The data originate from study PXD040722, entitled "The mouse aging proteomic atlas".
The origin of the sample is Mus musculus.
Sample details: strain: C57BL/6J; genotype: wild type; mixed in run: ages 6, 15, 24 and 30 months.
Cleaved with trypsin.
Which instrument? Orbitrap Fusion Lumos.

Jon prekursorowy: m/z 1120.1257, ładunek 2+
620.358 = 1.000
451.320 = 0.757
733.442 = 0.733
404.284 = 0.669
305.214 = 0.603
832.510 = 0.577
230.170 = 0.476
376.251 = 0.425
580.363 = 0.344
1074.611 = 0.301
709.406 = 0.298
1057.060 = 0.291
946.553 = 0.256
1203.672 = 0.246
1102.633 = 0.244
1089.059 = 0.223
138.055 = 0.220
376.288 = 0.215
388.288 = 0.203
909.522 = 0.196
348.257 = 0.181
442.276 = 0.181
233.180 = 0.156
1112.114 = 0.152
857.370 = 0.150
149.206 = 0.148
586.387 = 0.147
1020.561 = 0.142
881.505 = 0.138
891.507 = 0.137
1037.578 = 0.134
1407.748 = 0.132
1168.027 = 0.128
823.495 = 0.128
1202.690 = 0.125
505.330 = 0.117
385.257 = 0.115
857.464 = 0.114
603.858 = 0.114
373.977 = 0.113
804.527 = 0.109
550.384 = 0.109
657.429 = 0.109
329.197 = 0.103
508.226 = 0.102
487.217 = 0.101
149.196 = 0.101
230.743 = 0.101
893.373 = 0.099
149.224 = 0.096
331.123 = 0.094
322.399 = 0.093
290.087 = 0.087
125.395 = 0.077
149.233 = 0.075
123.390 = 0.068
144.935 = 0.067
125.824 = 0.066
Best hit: [TMTpro]-VTDLVNQQQSLEEK[TMTpro]
Reliability: firm
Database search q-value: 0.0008
Protein: Outer dense fiber protein 2 (Odf2, A3KGV1)
Species: Mus musculus
Precursor neutral mass: 2238.237 Da
Annotation:
- intact tag, 305.214
- a1, 376.288
- b1, 404.284
- y1, 451.320
- b2, 505.330
- y2, 580.363
- b3, 620.358
- y3, 709.406
- b4, 733.442
- b5, 832.510
- y5-H2O, 891.507
- y5, 909.522
- b6, 946.553
- y6-NH3, 1020.561
- y6, 1037.578
- b7, 1074.611
- y9, 1407.748